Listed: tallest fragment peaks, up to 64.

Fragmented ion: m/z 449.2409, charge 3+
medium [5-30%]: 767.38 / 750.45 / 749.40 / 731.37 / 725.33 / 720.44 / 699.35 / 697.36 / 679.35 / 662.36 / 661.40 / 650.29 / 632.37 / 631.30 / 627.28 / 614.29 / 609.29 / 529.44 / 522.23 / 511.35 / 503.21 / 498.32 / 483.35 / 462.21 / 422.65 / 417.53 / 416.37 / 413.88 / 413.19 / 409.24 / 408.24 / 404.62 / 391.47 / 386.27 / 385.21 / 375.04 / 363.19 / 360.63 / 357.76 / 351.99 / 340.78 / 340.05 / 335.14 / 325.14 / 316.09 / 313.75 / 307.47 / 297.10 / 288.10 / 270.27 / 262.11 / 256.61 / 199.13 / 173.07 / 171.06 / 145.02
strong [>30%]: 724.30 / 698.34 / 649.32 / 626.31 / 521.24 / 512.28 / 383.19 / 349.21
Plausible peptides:
* RLIENAQSATDK (very strong)
Modifications: none
Formula: C55H96N18O21
Calculated mass: 1344.6997 Da
Matched intensity: 52%
Bond coverage: 8 of 11
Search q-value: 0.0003
Protein match: ATP-dependent zinc metalloprotease FtsH (ftsH, Q601M7)
Protein positions: 47-58
Organism: Mesomycoplasma hyopneumoniae
Measured neutral mass: 1344.701 Da
Order not shown by the fragments: R1-L2, S8-A9, D11-K12
Identified fragments: 262.11 y2 | 363.19 y3 | 521.24 y5 | 649.32 y6 | 325.14 y6^2 | 720.44 y7 | 360.63 y7^2 | 270.27 b2 | 383.19 b3 | 512.28 b4 | 256.61 b4^2 | 626.31 b5 | 313.75 b5^2 | 697.36 b6 | 349.21 b6^2 | 413.19 b7^2 | 503.21 y5-H2O | 609.29 b5-NH3 | 679.35 b6-H2O | 483.35 b9-H2O^2 | 522.23 y5 isotope | 627.28 b5 isotope | 650.29 y6 isotope

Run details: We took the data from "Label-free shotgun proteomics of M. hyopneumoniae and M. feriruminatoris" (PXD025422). Species listed for the study: Mesomycoplasma hyopneumoniae 232 and Mycoplasma feriruminatoris. Sample conditions: strain: 232; material: cells; medium: Hayflick medium without glucose with 0.5% sodium pyruvate; time: 48 h growth. The digesting enzyme was trypsin. MS2 spectra: CID, acquired on LTQ Orbitrap Velos. Fragments were measured at unit resolution, so match them within 0.5 m/z.